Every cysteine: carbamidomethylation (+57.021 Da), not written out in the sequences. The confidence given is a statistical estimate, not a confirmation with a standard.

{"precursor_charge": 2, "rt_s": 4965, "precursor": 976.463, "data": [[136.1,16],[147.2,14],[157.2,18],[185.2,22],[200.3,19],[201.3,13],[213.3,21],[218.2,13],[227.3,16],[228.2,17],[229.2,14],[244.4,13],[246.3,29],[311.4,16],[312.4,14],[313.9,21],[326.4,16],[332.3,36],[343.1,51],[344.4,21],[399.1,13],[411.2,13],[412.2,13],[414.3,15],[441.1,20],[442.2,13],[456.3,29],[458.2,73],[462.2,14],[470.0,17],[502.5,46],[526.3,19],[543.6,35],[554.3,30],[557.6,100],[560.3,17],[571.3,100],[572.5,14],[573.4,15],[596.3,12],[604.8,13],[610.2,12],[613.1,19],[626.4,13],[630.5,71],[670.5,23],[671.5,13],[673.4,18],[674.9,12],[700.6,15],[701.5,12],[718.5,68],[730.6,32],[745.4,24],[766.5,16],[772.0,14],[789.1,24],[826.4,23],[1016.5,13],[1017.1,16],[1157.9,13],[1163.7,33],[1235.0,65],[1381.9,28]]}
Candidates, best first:
1. DPMNLFAFGDVDGAGINAK (prob. 99%)
PTMs: none
Molecular formula: C86H130N22O28S
Theoretical neutral mass: 1950.9146 Da
Explained intensity: 46%
Cleavages seen: 13 of 18
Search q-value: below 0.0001
Measured neutral mass: 1950.911 Da
Residues the ladder does not order: D1-P2, M3-N4, G9-V11, G15-I16
Assignments: y1+ 147.2, y2+ 218.2, y3+ 332.3, y5+ 502.5, y6+ 573.4, y7+ 630.5, y8+ 745.4, y11+ 1016.5, y12+ 1163.7, y13+ 1235.0, y14+ 1381.9, b2+ 213.3, b4+ 458.2, b5+ 571.3, b6+ 718.5, y2-H2O+ 200.3, b3-H2O+ 326.4, b4-NH3+ 441.1, b5-NH3+ 554.3, b6-H2O+ 700.6, a2+ 185.2

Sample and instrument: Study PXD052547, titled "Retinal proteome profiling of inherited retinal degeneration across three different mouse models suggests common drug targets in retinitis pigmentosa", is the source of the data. The biological material was derived from Mus musculus. The study profiles the retinal proteome of three inherited retinal degeneration mouse models (rd10, RhoP23H/WT and Rpe65 knockout) against age- and sex-matched wild-type mice to find shared disease pathways and drug targets in retinitis pigmentosa. Cohorts were raised at two institutions and measured in three facilities with data-dependent or data-independent acquisition. The runs here are P23H heterozygous retinas from one data-dependent acquisition cohort. The sample: material: retina; genotype: RhoP23H/WT heterozygous; health: retinitis pigmentosa model (autosomal dominant). The protease used was trypsin. Data were collected with HCD fragmentation on Orbitrap Fusion Lumos. Fragment m/z values are accurate only to about 0.5.